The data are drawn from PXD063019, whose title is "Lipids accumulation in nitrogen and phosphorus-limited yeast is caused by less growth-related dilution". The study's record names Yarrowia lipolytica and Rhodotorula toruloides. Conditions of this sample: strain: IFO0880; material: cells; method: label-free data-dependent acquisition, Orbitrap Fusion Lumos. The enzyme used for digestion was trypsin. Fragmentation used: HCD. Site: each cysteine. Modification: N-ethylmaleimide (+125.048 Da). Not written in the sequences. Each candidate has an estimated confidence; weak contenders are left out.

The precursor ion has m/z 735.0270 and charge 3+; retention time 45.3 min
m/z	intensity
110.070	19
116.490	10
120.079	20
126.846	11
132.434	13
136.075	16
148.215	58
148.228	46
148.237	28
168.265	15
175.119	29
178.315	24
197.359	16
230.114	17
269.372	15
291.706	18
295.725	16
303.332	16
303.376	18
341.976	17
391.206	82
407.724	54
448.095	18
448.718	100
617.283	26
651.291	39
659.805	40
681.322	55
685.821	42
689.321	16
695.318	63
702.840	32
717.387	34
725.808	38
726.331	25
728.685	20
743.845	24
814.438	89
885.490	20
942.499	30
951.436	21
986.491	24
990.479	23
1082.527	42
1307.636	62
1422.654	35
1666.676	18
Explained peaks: 175.119 is y1, 717.387 is y7, 814.438 is y8, 407.724 is y8^2, 942.499 is y10, 1307.636 is y13, 1422.654 is y14, 391.206 is b7^2, 448.718 is b8^2, 659.805 is b12^2, 695.318 is b13^2, 743.845 is b14^2, 651.291 is b12-NH3^2, 120.079 is Imm-F
Suggested sequence: RRPGAQDDSMFGAPPSIASSR
ID confidence: 0.90
Modified residues: none | Elemental formula: C91H147N31O31S | Calculated monoisotopic mass: 2202.0600 Da | Precursor error: -0.4 ppm | Measured neutral mass: 2202.059 Da